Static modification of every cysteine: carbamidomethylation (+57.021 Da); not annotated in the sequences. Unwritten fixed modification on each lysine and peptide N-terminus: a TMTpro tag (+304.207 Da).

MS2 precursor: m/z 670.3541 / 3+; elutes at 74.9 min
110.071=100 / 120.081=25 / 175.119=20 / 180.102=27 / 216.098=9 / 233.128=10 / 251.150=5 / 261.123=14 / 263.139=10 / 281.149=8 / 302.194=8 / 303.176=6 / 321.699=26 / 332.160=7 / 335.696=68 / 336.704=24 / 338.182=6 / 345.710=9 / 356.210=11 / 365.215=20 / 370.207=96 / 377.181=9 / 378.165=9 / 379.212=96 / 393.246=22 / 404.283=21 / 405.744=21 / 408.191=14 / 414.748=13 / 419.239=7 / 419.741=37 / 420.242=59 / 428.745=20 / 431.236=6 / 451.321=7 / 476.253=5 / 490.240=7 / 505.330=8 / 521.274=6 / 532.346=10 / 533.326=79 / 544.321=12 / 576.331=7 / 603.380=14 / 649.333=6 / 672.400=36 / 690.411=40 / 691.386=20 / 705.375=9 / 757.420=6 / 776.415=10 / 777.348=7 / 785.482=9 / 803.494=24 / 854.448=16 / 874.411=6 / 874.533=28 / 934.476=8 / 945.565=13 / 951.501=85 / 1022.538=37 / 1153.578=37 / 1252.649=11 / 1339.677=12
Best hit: DLHSVMAPYFLQQR
Confidence: 90%
Other candidates: none close
Precursor error: -6.0 ppm | Matched intensity: 66% | Backbone bonds with an ion: 13 of 13 | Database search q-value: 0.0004 | Source protein: Polyamine-modulated factor 1 (PMF1, Q6P1K2) | Taxon: Homo sapiens | Precursor neutral mass: 2008.040 Da | Order taken from the database: none
Peak assignments: 175.119 (y1), 303.176 (y2), 431.236 (y3), 544.321 (y4), 691.386 (y5), 854.448 (y6), 951.501 (y7), 476.253 (y7²⁺), 1022.538 (y8), 1153.578 (y9), 1252.649 (y10), 1339.677 (y11), 420.242 (b1), 533.326 (b2), 335.696 (b3²⁺), 757.420 (b4), 379.212 (b4²⁺), 428.745 (b5²⁺), 934.476 (y7-NH3), 370.207 (b4-H2O²⁺), 419.741 (b5-H2O²⁺), 505.330 (a2), 233.128 (int(PY-CO)), 251.150 (int(LH)), 261.123 (int(PY)), 332.160 (int(APY)), 338.182 (int(LHS)), 408.191 (int(PYF)), 521.274 (int(PYFL)), 649.333 (int(PYFLQ)), 110.071 (imm(H)), 120.081 (imm(F))

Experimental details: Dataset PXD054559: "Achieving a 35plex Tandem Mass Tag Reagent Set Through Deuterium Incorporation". The material is from Homo sapiens. Recorded for this sample: material: cells. The peptides come from proteins digested with trypsin. Fragmentation | HCD.